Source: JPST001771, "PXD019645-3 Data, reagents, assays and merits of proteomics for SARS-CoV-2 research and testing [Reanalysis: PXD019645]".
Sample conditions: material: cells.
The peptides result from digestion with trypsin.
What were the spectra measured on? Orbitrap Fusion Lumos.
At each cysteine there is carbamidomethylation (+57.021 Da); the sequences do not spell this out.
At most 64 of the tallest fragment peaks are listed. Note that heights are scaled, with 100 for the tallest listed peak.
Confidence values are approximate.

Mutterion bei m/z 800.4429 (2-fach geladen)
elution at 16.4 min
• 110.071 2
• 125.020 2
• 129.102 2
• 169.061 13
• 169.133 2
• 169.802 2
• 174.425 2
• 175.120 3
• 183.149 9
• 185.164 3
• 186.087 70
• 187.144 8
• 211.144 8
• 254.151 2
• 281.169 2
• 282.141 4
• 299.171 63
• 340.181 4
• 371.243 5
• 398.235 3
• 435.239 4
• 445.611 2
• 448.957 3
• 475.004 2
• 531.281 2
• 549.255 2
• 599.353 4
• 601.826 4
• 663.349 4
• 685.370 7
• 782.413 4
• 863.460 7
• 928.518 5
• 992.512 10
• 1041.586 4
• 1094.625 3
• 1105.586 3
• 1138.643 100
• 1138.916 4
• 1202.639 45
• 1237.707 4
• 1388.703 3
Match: GQLVPLETVLDM(+15.99)LR
Assignment confidence: 99%
Error: +0.7 ppm
Bond coverage: 9 of 13
Order not shown by the fragments: G1-Q2, T8-V9, L10-D11, M12-L13
Peak identities:
169.061: b2-NH3
175.120: y1
183.149: internal-PL-CO
186.087: b2
211.144: internal-PL
282.141: b3-NH3
299.171: b3
371.243: y3-CH4SO
398.235: b4
435.239: y3
599.353: y5-CH4SO
601.826: y10^2
663.349: y5
863.460: y7
992.512: y8
1041.586: y9-CH4SO
1105.586: y9
1138.643: y10-CH4SO
1202.639: y10
1237.707: y11-CH4SO